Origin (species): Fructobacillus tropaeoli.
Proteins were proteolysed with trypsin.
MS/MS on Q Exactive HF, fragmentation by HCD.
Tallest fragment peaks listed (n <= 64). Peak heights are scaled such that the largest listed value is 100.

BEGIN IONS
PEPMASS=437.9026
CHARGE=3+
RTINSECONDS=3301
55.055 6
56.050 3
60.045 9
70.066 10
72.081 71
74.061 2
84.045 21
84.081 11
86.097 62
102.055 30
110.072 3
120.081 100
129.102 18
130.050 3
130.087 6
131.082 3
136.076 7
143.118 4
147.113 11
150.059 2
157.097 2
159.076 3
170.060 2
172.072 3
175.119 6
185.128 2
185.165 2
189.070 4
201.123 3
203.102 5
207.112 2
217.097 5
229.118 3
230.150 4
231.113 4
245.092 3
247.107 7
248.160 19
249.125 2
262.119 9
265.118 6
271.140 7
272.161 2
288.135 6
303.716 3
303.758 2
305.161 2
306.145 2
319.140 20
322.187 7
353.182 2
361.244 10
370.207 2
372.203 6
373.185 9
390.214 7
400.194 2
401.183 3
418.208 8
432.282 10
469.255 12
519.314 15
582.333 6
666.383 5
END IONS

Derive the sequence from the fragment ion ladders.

With a charge of 3+, the precursor at m/z 437.9026 amounts to 1310.686 Da as a neutral molecule.

From a start of water plus a proton (19.018), the y ions read from the C-terminal end:
y1 147.113: +128.095 = K
y2 248.160: +101.047 = T
y3 361.244: +113.084 = L/I
y4 432.282: +71.038 = A
y5 519.314: +87.032 = S
y6 666.383: +147.069 = F
From the last y ion to the intact peptide (MH+): 645.31 = an open gap

b ladder (N-terminus first), start = proton (1.007):
b2 262.119: +261.112 = possibly F + N
b3 319.140: +57.021 = G
b4 418.208: +99.068 = V

From b 418.208, y 666.383 and the neutral mass: 228.11 = possibly D + L/I, or E + V, or M + P

Sequence with mass gaps: [261.112]GV[228.11]FSALTK. Read L as L or I.

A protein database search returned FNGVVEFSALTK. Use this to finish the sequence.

- FN: calculated 261.111, observed 261.112
- VE: calculated 228.111, observed 228.11
Total: 1310.687 Da calculated, 1310.686 Da from the precursor.

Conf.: very strong, 99%
Peak labels:
| m/z | ion |
|---|---|
| 60.045 | Imm-S |
| 72.081 | Imm-V |
| 74.061 | y1++ |
| 84.045 | Imm-E-H2O |
| 84.081 | Imm-K-NH3 |
| 86.097 | Imm-L/I |
| 102.055 | Imm-E |
| 120.081 | Imm-F |
| 129.102 | y1-H2O |
| 130.087 | y1-NH3 |
| 131.082 | internal-SA-CO |
| 147.113 | y1 |
| 157.097 | internal-GV |
| 159.076 | internal-SA |
| 172.072 | internal-NG |
| 185.128 | internal-AL |
| 201.123 | internal-VE-CO |
| 229.118 | internal-VE |
| 230.150 | y2-H2O |
| 245.092 | b2-NH3 |
| 248.160 | y2 |
| 262.119 | b2 |
| 271.140 | internal-NGV |
| 272.161 | internal-SAL |
| 288.135 | internal-FSA-H2O |
| 306.145 | internal-FSA |
| 319.140 | b3 |
| 361.244 | y3 |
| 370.207 | internal-NGVV |
| 390.214 | a4 |
| 400.194 | b4-H2O |
| 401.183 | b4-NH3 |
| 418.208 | b4 |
| 432.282 | y4 |
| 519.314 | y5 |
| 666.383 | y6 |